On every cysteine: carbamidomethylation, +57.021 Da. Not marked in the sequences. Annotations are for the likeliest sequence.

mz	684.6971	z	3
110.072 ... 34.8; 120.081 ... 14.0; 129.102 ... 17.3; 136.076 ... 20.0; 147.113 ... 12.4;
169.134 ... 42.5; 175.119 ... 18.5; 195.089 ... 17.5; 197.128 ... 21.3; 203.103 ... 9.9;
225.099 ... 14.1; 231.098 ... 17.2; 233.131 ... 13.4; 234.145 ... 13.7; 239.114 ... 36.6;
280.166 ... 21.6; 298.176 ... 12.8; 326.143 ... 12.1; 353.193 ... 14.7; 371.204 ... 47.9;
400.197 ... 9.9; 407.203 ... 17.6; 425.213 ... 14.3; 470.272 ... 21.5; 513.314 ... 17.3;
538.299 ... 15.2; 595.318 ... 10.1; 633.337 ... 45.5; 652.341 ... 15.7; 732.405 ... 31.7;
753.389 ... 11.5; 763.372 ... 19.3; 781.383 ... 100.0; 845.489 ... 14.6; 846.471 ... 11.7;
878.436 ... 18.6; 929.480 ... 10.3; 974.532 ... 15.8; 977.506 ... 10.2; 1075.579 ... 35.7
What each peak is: 147.113: y1; 234.145: y2; 371.204: y3; 470.272: y4; 633.337: y5; 732.405: y6; 845.489: y7; 974.532: y8; 1075.579: y9; 239.114: b2; 326.143: b3; 425.213: b4; 538.299: b5; 595.318: b6; 652.341: b7; 781.383: b8; 878.436: b9; 977.506: b10; 129.102: y1-18; 353.193: y3-18; 407.203: b4-18; 763.372: b8-18; 753.389: a8; 169.134: int. PV-28; 197.128: int. PV; 203.103: int. TE-28; 225.099: int. HS; 231.098: int. TE; 280.166: int. PVT-18; 298.176: int. PVT; 400.197: int. YVH; 110.072: imm(H); 136.076: imm(Y)
Proposed sequence: THSVLGGEPVTELVYVHSK
Match confidence: very high
Monoisotopic mass: 2051.0688 Da | Precursor mass error: +0.3 ppm | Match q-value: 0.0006 | Observed mass: 2051.069 Da | Order taken from the database: T1-H2

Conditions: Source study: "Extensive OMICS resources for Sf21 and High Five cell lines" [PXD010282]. Organisms in this study: Spodoptera frugiperda and Trichoplusia ni. Digestion: trypsin. The software merged each recognised isotope cluster into one peak at charge 1.